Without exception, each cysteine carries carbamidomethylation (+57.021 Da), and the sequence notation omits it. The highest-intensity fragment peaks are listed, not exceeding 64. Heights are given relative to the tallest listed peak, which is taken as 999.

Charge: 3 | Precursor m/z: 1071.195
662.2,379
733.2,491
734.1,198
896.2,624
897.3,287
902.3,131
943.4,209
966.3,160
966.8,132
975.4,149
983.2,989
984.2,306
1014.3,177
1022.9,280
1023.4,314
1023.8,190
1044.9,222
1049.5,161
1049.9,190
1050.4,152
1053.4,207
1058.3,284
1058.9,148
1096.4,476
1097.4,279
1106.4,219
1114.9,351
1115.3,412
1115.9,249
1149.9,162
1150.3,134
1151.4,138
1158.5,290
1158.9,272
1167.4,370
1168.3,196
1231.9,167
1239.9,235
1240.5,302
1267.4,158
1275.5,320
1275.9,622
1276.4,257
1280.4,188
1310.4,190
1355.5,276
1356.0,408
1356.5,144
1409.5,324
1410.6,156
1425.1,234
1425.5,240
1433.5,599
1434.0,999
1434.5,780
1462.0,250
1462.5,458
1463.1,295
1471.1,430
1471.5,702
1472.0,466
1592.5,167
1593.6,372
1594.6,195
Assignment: GGGVPCLVAVHQNASGNALELALSYACGVGGGR
Confidence: 90%
Modified residues: only the fixed ones
Elemental formula: C135H219N43O44S2
Intensity explained: 56%
Backbone bonds with an ion: 14 of 32
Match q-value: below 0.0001
Residues whose order the peaks leave open: G1-V4, P5-V10, H11-N17, A18-L19, G28-V29, G31-R33
Fragment ions:
  662.2 y7
  733.2 y8 +A
  896.2 y9 +Y
  983.2 y10 +S
  1096.4 y11 +L
  1167.4 y12 +A
  1280.4 y13 +L
  1409.5 y14 +E
  1593.6 y16 +AL
  1151.4 y23²⁺
  1471.5 y29²⁺
  902.3 b19²⁺
  966.8 b20²⁺ +E
  1023.4 b21²⁺ +L
  1058.3 b22²⁺ +A
  1115.3 b23²⁺ +L
  1158.9 b24²⁺ +S
  1240.5 b25²⁺ +Y
  1275.9 b26²⁺ +A
  1356.0 b27²⁺ +C
  1434.0 b29²⁺ +GV
  1462.5 b30²⁺ +G
  1049.5 b22-H2O²⁺
  734.1 y8 iso1
  897.3 y9 iso1
  984.2 y10 iso1
  1097.4 y11 iso1
  1168.3 y12 iso1
  1410.6 y14 iso1
  1594.6 y16 iso1

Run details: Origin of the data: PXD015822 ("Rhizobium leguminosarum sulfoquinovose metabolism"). The analysed material came from Rhizobium cf. leguminosarum. The study examines how Rhizobium leguminosarum metabolises sulfoquinovose by comparing whole-cell proteomes of cultures grown with and without sulfoquinovose. Five biological replicates per growth condition were analysed by label-free quantification. Conditions of this sample: material: whole cell lysate; treatment: sulfoquinovose. The proteins were cleaved with trypsin. Peptides were fragmented with CID and the spectra were recorded on LTQ Orbitrap Elite. Fragments were measured at unit resolution, so match them within 0.5 m/z.